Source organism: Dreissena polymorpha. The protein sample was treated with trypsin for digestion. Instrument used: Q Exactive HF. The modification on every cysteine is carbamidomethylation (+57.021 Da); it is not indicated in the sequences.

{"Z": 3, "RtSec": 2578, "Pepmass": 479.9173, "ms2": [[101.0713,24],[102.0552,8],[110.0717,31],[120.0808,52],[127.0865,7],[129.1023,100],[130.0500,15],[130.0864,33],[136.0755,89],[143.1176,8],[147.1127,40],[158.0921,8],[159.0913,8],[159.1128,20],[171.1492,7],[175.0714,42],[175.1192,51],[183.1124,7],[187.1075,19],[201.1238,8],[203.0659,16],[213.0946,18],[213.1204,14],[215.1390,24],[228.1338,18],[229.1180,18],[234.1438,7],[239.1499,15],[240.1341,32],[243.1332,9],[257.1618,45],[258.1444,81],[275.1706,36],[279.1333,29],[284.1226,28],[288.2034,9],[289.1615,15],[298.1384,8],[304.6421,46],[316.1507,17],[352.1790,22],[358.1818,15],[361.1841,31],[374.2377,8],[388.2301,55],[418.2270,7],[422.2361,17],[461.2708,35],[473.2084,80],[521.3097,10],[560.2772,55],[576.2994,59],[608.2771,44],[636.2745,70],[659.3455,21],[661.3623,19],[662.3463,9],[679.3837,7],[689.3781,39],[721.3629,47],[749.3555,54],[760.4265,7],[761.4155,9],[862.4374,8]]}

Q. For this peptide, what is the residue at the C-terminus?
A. K (lysine).

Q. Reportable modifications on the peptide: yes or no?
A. No, nothing to report.

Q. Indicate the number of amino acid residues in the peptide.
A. A total of 12 residues.

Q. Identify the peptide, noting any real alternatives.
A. DSNRYLLDSVQK 0.99

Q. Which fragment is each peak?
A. [(129.1023, "y1-H2O"), (136.0755, "immonium Y"), (258.1444, "y2-NH3"), (473.2084, "b4"), (636.2745, "b5"), (576.2994, "y5"), (749.3555, "b6"), (721.3629, "a6"), (257.1618, "y2-H2O"), (608.2771, "a5"), (175.0714, "a2"), (147.1127, "y1"), (689.3781, "y6"), (275.1706, "y2"), (461.2708, "y4"), (130.0864, "y1-NH3"), (101.0713, "immonium Q"), (316.1507, "int(LDS)"), (203.0659, "b2"), (358.1818, "int(SNR)"), (862.4374, "b7"), (374.2377, "y3"), (298.1384, "int(LDS-H2O)")]

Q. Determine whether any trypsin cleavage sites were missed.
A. 1 missed: after R4.

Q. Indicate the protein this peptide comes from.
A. glutamate dehydrogenase [NAD(P)(+)] (DPMN_024306, A0A9D4LPJ0), residues 446 to 457.